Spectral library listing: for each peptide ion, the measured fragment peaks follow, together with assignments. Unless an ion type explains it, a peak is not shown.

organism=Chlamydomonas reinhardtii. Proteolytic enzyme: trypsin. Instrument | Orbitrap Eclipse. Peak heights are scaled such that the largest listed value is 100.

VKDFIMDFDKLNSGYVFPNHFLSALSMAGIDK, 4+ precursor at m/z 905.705
228.171 : 54 [b2]
244.129 : 21 [y2-H2O]
262.140 : 41 [y2]
263.103 : 25 [int DF]
343.198 : 40 [b3]
432.245 : 37 [y4]
490.266 : 18 [b4]
503.283 : 32 [y5]
586.324 : 21 [b5-NH3]
603.351 : 35 [b5]
634.323 : 23 [y6]
676.850 : 25 [b11++]
721.355 : 46 [y7]
790.052 : 32 [b20+++]
800.911 : 58 [y15++]
834.439 : 28 [y8]
839.075 : 38 [b21+++]
874.445 : 38 [y16++]
874.946 : 46 [y16++ isotope]
901.202 : 19 [parent-H2O++++]
901.451 : 53 [parent-NH3++++]
901.701 : 100 [parent-NH3++++ isotope]
901.952 : 93 [parent-NH3++++ 2nd isotope]
923.980 : 19 [y17++]
936.964 : 26 [b16++]
992.508 : 92 [y10]
1006.492 : 41 [y27+++]
1034.022 : 23 [y19++]
1044.185 : 30 [y28+++]
1077.537 : 34 [y20++]
1105.593 : 99 [y11]
1131.548 : 81 [y30+++]
1134.559 : 31 [y21++]
1252.661 : 63 [y12]
1600.817 : 29 [y15]
How sure: very high